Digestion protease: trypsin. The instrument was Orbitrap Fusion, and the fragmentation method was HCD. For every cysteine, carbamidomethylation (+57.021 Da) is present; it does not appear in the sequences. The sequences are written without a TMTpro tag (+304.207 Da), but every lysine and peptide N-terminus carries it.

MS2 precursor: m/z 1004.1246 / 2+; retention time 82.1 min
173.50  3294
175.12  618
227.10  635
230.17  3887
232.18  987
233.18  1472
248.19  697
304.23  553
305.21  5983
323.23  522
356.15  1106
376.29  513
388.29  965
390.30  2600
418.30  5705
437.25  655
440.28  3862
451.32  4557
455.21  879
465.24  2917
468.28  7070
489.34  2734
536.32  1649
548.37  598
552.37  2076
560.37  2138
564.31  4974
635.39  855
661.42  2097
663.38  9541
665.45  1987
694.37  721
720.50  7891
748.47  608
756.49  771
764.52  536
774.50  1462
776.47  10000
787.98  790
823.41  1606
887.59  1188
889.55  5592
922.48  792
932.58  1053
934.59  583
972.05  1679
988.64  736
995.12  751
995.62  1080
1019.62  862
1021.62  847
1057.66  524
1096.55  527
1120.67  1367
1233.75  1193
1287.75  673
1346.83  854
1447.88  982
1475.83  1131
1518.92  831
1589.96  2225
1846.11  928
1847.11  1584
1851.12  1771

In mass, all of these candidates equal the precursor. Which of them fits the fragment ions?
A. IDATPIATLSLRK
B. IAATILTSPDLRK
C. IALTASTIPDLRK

Final answer: B, IAATILTSPDLRK.

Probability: 99%
Peaks accounted for: whole tag = 305.21 | a1 = 390.30 | b1 = 418.30 | y1 = 451.32 | b2 = 489.34 | b3 = 560.37 | b4 = 661.42 | y3 = 720.50 | b5-18 = 756.49 | b5 = 774.50 | b6 = 887.59 | y5 = 932.58 | b7 = 988.64 | precursor-18^2 = 995.12 | precursor-17^2 = 995.62 | y6 = 1019.62 | b8-18 = 1057.66 | y7 = 1120.67 | y8 = 1233.75 | b10 = 1287.75 | y9 = 1346.83 | y10 = 1447.88 | y11 = 1518.92 | y12 = 1589.96